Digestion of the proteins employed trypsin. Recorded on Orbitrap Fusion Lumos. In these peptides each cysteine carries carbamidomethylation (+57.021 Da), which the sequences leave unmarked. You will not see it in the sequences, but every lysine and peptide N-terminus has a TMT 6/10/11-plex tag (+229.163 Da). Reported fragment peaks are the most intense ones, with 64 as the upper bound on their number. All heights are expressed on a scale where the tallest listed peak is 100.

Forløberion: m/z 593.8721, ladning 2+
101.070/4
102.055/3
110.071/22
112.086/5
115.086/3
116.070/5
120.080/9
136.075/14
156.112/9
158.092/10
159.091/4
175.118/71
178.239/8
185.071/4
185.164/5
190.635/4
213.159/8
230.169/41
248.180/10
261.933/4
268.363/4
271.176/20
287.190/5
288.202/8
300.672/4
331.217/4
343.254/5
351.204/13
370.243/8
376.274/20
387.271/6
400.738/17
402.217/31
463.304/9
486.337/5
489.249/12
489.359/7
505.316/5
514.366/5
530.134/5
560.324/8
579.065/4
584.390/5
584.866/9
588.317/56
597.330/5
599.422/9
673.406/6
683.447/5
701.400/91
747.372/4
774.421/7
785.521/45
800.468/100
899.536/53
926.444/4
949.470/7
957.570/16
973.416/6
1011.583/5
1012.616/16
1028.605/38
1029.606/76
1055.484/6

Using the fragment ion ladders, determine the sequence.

The precursor at m/z 593.8721, charge 2+, has a neutral mass of 1185.730 Da.

y ladder, starting at 19.018 for water plus a proton, read from the C-terminus:
y1 175.118: +156.100 = R
y2 288.202: +113.084 = L/I
y3 387.271: +99.069 = V
y4 486.337: +99.066 = V
y5 599.422: +113.085 = L/I
y(n) 785.521: +186.099 = tentatively W, or S + V, order unknown
Step from the final y ion to the whole peptide (MH+): 401.22 = tentatively D + G, after taking off the terminal +229.16, order unknown

We read the b series from the N-terminus, starting from a proton (1.007):
b1 287.190: +286.183 = G with the terminal +229.16
b2 402.217: +115.027 = D
b3 489.249: +87.032 = S
b4 588.317: +99.068 = V
b5 701.400: +113.083 = L/I
b6 800.468: +99.068 = V
b7 899.536: +99.068 = V
b8 1012.616: +113.080 = L/I
Last b -> MH+ - H2O (whole peptide): 156.11 = R

The matching peptide is GDSVIVVLR; 1185.728 Da is its calculated mass. Caveat: nothing in these steps tells L from I.

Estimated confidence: confident
Fragment ions: 800.468 [b6], 701.400 [b5], 175.118 [y1], 588.317 [b4], 899.536 [b7], 785.521 [y7], 230.169 [cleaved tag], 402.217 [b2], 271.176 [y2-NH3], 1012.616 [b8], 489.249 [b3], 158.092 [y1-NH3], 584.866 [p-H2O²⁺], 599.422 [y5], 560.324 [a4], 370.243 [y3-NH3], 213.159 [int(VI)], 288.202 [y2], 673.406 [a5], 387.271 [y3], 287.190 [b1], 112.086 [immonium R-NH3], 185.164 [int(VI-CO)], 486.337 [y4]